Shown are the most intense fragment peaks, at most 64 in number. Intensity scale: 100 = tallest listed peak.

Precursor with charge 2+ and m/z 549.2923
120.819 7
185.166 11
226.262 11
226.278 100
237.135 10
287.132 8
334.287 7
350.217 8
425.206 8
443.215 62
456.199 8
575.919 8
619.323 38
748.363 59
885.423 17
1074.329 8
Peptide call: IVHEAMIER (90%)
Theoretical neutral mass: 1096.5699 Da; Mass error: +0.1 ppm; Explained intensity: 57%; Bond coverage: 3 of 8; Taxon: Chlamydomonas reinhardtii; Neutral mass: 1096.570 Da; Residues whose order the peaks leave open: I1-V2, A5-R9
Ions assigned:
443.215  y7(2+)
748.363  y6
619.323  y5
885.423  y7
185.166  a2
237.135  int(VH)
287.132  y2-NH3
350.217  b3

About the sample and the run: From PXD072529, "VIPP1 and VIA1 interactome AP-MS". Organisms in this study: Synechocystis sp. PCC 6803 and Chlamydomonas reinhardtii. The sample: extract: co-immunoprecipitation eluate, in-gel trypsin digest. Cleaved with trypsin. The fragments were produced by HCD.